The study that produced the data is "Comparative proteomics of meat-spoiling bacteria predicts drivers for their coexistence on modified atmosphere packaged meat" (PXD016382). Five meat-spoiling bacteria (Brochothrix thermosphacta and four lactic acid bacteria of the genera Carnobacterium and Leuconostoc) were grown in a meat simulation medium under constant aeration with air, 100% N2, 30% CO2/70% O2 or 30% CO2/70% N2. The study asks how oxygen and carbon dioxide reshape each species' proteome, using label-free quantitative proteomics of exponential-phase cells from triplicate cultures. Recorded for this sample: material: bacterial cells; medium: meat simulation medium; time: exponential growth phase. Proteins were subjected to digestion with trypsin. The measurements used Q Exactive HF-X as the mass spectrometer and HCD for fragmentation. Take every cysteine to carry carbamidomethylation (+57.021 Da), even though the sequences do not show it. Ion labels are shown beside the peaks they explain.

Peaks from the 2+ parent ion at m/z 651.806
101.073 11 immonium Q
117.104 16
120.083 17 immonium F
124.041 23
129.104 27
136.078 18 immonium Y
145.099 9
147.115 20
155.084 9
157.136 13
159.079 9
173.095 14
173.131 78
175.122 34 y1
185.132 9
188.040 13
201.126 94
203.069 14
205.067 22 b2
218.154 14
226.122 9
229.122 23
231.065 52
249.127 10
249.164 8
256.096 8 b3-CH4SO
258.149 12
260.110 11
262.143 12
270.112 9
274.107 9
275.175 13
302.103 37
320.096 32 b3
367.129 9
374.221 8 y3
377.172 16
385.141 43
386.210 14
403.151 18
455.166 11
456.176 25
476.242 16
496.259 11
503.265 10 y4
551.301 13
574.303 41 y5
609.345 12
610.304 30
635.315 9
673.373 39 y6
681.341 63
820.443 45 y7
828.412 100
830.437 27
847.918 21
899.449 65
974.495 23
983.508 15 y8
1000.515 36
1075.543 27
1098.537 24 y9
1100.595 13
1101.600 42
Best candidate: GM[+15.9949]DYFVAEQAR
Conf.: 0.99
Calculated monoisotopic mass: 1301.5710 Da
Order not fixed by the main ion series: G1-M2, Q9-A10
Looks chimeric with: DLTGNEVVVDDK [z=2] - 147.115 (y1), 229.122 (b2), 262.143 (y2), 377.172 (y3), 476.242 (y4), 974.495 (y9), 1075.543 (y10)